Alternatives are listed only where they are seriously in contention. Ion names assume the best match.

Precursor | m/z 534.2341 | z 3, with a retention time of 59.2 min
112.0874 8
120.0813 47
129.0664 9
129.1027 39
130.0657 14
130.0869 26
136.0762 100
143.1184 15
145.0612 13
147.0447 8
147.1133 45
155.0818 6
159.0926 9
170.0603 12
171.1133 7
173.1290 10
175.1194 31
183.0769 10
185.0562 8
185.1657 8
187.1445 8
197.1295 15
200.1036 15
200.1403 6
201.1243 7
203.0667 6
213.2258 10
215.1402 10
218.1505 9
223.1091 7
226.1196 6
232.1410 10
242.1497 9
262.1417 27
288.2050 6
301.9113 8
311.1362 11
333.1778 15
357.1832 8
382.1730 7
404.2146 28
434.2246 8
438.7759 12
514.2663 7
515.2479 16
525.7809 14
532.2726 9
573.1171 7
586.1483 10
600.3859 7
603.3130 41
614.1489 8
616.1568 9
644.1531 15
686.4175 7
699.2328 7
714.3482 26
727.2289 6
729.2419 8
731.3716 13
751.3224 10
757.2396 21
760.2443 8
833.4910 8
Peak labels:
| m/z | ion |
|---|---|
| 136.0762 | imm(Y) |
| 147.1133 | y1 |
| 603.3130 | y6 |
| 129.1027 | y1-H2O |
| 404.2146 | y4 |
| 262.1417 | y2 |
| 130.0869 | y1-NH3 |
| 714.3482 | y7-NH3 |
| 757.2396 | b7 |
| 515.2479 | y5-NH3 |
| 200.1036 | int. QA |
| 644.1531 | b6 |
| 333.1778 | y3 |
| 731.3716 | y7 |
| 145.0612 | b2 |
| 242.1497 | int. LQ |
| 616.1568 | a6 |
| 532.2726 | y5 |
| 729.2419 | a7 |
| 357.1832 | y7-H2O++ |
| 573.1171 | b5 |
| 514.2663 | y5-H2O |
Top hit: GSYPDAILQAQAADK and an iron(III) ion in place of three protons (+52.911 Da), position not fixed by the fragments, probability 90%
Protein: Plasminogen activator inhibitor 2 (SERPINB2, P05120); Observed mass: 1599.680 Da

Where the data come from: The origin of the sample is Homo sapiens. Sample conditions: time: 7 h; method: label-free. Proteolysis: trypsin. Precursor fragmentation: HCD.